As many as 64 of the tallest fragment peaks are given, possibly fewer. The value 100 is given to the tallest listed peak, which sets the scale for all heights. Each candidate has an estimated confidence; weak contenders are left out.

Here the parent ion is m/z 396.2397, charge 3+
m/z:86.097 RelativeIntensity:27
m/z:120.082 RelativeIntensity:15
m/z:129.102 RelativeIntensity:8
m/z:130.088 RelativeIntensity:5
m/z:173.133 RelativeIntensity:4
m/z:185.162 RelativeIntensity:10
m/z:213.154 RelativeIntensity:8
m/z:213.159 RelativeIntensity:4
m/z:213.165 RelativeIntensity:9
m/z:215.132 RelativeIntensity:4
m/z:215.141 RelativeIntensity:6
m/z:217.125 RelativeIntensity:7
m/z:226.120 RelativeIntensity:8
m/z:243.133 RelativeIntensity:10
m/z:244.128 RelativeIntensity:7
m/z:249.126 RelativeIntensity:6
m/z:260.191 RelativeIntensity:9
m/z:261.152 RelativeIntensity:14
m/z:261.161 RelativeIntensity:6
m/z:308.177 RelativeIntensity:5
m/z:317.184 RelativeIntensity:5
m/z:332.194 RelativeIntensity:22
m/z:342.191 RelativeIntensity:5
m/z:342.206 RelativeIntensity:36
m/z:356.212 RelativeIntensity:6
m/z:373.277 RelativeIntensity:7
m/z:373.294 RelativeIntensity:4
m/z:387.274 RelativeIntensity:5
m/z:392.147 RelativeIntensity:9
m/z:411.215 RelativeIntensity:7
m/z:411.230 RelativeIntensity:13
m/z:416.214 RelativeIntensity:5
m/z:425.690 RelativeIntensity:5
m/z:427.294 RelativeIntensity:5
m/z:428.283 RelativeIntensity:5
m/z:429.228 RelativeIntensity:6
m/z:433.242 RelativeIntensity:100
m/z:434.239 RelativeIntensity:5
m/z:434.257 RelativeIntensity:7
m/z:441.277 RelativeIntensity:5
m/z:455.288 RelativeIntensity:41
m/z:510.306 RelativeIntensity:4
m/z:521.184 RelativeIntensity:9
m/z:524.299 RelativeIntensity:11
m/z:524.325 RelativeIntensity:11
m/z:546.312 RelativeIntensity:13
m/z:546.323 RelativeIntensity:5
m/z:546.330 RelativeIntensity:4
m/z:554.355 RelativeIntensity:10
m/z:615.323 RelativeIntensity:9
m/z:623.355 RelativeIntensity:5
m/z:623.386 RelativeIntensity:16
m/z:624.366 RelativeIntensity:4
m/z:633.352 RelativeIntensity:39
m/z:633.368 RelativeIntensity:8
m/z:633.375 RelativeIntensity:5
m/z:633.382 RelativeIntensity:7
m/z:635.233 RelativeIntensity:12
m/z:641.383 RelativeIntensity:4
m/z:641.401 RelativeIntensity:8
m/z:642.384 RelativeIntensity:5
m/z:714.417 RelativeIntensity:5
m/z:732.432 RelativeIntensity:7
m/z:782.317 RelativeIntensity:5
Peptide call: VLELVSITANK
Assignment confidence: near certain, 99%
Alternative assignments: none in contention
Monoisotopic mass: 1185.6969 Da | Precursor mass error: +0.3 ppm | Cleavages seen: 8 of 10 | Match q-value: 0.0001 | Protein match: Serine hydroxymethyltransferase, mitochondrial (SHMT2, P34897) | Measured neutral mass: 1185.697 Da | Order not fixed by the main ion series: V1-L2, N10-K11
Annotated peaks:
y4	433.242
b4	455.288
y6	633.352
b3	342.206
Imm-L/I	86.097
y3	332.194
b6-H2O	623.386
y2	261.152
internal LE	243.133
b5	554.355
a2	185.162
y1-H2O	129.102
y2-NH3	244.128
y7	732.432
y4²⁺	217.125
internal IT	215.141
y5	546.323
y7-H2O	714.417
a4	427.294
y6²⁺	317.184
y1-NH3	130.088
y4-NH3	416.214
y6-H2O²⁺	308.177
b2	213.159
b6	641.383

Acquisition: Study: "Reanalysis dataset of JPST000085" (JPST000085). This sample is of Homo sapiens origin. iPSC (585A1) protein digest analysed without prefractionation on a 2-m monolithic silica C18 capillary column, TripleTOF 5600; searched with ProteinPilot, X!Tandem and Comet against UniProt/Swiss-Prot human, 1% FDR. Peptides were produced with trypsin as the protease. Mass spectrometer used: TripleTOF 5600.